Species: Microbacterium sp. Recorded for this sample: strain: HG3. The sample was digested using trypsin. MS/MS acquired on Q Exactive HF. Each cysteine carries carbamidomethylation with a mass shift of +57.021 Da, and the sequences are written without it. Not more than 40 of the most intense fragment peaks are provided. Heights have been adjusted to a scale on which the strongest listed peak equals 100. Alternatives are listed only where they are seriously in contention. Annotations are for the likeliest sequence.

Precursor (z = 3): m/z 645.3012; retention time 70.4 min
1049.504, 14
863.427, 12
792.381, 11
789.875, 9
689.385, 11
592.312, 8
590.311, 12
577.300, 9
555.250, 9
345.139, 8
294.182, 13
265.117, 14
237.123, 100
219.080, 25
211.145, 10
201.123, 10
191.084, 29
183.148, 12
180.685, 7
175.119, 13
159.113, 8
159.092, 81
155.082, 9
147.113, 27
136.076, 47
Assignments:
  147.113 y1
  155.082 b2-CH4SO
  159.092 imm(W)
  191.084 a2
  219.080 b2
  294.182 y2
  577.300 y5
  863.427 y8
  1049.504 y9
Shortlist: {"M[Oxidation]AELWTHWASQGPEFK": "90%"}
Modifications: oxidation on M1
Formula: C89H124N22O25S
Error: -0.6 ppm
Share of listed intensity explained: 43%
Stretches of unproven order: M1-A2, E3-H7, A9-Q11, G12-E14